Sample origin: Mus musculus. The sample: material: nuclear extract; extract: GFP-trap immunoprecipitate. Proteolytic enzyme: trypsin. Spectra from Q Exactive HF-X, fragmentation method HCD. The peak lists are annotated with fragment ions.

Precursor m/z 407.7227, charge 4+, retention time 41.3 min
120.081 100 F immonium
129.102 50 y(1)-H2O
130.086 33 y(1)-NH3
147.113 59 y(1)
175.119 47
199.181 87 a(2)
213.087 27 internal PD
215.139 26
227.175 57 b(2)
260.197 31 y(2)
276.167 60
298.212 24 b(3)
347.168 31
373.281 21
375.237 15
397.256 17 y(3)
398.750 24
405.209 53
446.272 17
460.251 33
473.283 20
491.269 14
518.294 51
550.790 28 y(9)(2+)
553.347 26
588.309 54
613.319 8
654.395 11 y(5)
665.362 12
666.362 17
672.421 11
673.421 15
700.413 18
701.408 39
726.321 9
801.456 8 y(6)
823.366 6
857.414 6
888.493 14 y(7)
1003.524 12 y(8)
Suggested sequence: ILAETPDSFEKHIK
ID confidence: confident, 99%
Calculated mass: 1626.8617 Da
Mass error: -0.0 ppm
Explained intensity: 47%
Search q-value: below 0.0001
Source protein: Nuclear pore complex protein Nup88 (Nup88, Q8CEC0)
Residues: 522-535
Protein's organism: Mus musculus
Observed mass: 1626.862 Da